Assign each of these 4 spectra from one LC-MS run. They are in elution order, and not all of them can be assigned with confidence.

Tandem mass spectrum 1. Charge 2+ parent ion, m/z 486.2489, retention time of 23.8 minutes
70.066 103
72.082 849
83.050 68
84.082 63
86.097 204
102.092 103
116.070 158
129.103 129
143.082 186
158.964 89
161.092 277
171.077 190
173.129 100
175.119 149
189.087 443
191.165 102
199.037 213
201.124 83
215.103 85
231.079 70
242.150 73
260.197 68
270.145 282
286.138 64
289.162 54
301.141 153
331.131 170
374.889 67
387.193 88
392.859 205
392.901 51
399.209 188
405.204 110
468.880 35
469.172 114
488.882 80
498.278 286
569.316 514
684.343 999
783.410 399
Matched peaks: none made
Shortlist: none found

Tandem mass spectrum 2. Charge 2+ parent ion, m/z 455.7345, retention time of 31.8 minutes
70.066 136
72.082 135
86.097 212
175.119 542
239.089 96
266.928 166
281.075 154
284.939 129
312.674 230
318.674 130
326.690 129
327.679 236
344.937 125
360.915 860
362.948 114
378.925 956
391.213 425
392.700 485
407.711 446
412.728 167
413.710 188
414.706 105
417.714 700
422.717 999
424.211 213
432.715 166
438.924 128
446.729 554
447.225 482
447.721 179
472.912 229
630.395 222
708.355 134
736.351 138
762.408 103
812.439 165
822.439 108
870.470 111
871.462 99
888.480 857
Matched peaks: none made
Shortlist: no reliable match

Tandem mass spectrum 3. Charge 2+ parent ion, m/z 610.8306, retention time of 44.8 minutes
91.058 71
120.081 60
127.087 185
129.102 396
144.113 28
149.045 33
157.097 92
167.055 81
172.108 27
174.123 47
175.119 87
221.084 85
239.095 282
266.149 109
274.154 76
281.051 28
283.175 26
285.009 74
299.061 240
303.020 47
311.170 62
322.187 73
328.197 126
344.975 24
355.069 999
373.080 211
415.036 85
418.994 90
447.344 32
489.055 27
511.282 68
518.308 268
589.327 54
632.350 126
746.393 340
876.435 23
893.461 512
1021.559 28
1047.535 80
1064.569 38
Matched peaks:
m/z 120.081: imm F
m/z 129.102: a2
m/z 157.097: b2
m/z 175.119: y1
m/z 311.170: b3-NH3
m/z 322.187: y2
m/z 328.197: b3
m/z 518.308: y4
m/z 632.350: y5
m/z 746.393: y6
m/z 876.435: y7-NH3
m/z 893.461: y7
m/z 1047.535: y8-NH3
m/z 1064.569: y8
Shortlist:
* GVK(carb)FNNPVFR (probable, 90%)

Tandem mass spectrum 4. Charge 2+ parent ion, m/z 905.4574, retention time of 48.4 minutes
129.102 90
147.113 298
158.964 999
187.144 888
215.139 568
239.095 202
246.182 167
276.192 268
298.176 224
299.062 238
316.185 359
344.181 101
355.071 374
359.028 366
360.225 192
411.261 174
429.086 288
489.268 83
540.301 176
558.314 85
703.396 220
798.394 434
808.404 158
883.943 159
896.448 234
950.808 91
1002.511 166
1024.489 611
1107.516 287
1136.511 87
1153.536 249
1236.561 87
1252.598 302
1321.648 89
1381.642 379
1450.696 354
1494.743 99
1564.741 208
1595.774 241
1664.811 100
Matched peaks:
m/z 129.102: y1-H2O
m/z 147.113: y1
m/z 187.144: a2
m/z 215.139: b2
m/z 246.182: y2
m/z 298.176: b3-H2O
m/z 316.185: b3
m/z 344.181: TLE internal
m/z 360.225: y3
m/z 411.261: b4-H2O
m/z 489.268: y4
m/z 540.301: b5-H2O
m/z 558.314: b5
m/z 703.396: y6
m/z 798.394: y14(2+)
m/z 808.404: b7
m/z 896.448: precursor-H2O(2+)
m/z 1002.511: y9
m/z 1107.516: b10
m/z 1136.511: y10-NH3
m/z 1153.536: y10
m/z 1252.598: y11
m/z 1321.648: b12
m/z 1381.642: y12
m/z 1450.696: b13
m/z 1494.743: y13
m/z 1564.741: b14
m/z 1595.774: y14
Shortlist:
* TITLEVEPSDTIENVK and a sodium ion in place of a proton (+21.982 Da), position not fixed by the fragments (probable, 90%)

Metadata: Material from Homo sapiens was analysed. The sample: strain: HEK293T; material: cells; extract: GST-linear TUBE pulldown, in-gel tryptic digest. The proteins had been digested by trypsin. The instrument in this experiment was Q Exactive; ions were fragmented by HCD.